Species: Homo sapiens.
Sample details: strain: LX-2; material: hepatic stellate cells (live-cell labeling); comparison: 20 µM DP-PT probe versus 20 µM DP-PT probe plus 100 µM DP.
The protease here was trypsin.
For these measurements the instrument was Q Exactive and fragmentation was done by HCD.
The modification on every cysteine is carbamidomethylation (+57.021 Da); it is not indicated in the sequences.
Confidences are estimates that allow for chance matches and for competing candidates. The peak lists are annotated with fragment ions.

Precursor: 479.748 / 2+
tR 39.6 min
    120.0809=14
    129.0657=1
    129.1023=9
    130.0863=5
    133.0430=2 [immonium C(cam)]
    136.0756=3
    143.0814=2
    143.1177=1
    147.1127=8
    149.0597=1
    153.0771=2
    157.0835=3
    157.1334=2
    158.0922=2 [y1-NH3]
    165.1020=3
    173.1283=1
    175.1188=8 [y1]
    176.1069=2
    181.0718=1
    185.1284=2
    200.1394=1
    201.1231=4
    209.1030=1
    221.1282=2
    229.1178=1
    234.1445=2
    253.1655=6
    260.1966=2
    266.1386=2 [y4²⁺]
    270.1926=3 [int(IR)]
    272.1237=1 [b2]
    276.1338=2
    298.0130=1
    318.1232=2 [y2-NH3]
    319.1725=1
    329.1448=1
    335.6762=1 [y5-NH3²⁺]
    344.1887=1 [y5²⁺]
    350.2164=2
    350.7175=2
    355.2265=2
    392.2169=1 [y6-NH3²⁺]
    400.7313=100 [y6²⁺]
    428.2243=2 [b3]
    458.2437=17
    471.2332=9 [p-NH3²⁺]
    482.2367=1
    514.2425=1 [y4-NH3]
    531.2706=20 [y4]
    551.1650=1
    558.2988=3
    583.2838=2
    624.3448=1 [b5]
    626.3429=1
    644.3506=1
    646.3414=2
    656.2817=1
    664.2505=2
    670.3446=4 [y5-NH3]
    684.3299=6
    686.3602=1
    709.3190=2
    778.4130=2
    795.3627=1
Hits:
  (+43.01)-DIRPVCR, likely, 80%
  none of these, unlikely, 20%
Neutral mass: 957.481 Da